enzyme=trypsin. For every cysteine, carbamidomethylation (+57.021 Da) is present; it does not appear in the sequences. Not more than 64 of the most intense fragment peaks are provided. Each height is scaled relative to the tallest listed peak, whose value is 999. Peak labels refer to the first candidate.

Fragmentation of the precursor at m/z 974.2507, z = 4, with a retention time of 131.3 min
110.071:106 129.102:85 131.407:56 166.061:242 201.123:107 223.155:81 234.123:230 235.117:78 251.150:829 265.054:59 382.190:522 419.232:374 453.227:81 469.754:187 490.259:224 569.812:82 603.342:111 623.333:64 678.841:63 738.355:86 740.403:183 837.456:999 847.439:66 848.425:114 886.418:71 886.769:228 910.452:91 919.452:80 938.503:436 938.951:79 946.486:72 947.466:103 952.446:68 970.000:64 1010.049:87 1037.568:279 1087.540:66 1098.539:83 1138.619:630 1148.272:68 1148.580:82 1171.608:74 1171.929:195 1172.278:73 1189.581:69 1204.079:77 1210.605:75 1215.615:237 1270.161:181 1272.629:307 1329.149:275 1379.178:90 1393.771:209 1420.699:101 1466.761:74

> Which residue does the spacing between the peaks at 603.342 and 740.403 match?
The distance between the peaks is 137.061, which fits the residue mass of histidine (H), 137.059.

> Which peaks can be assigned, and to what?
490.26: y5; 603.34: y6; 740.40: y7; 837.46: y8; 419.23: y8(2+); 938.50: y9; 469.75: y9(2+); 1037.57: y10; 1138.62: y11; 569.81: y11(2+); 1466.76: y14; 1270.16: y24(2+); 1171.61: y33(3+); 251.15: b2; 382.19: b3; 453.23: b4; 623.33: b6; 738.36: b7; 1098.54: b10; 938.95: b17(2+); 848.43: b23(3+); 1329.15: b24(2+); 919.45: b25(3+); 129.10: y1-H2O; 1420.70: b26-NH3(2+); 223.16: a2; 970.00: parent-NH3(4+); 201.12: int. VT; 235.12: int. HP; 110.07: immonium H

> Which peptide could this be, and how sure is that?
IHMAGIDVFNKEPATDHPLLDLDNVTVTPHLGANTK
Confidence in the match: 0.99

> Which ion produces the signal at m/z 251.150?
Identity of m/z 251.150: b2 - the first 2 residues (IH), charge 1+.

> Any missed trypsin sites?
1: after K11.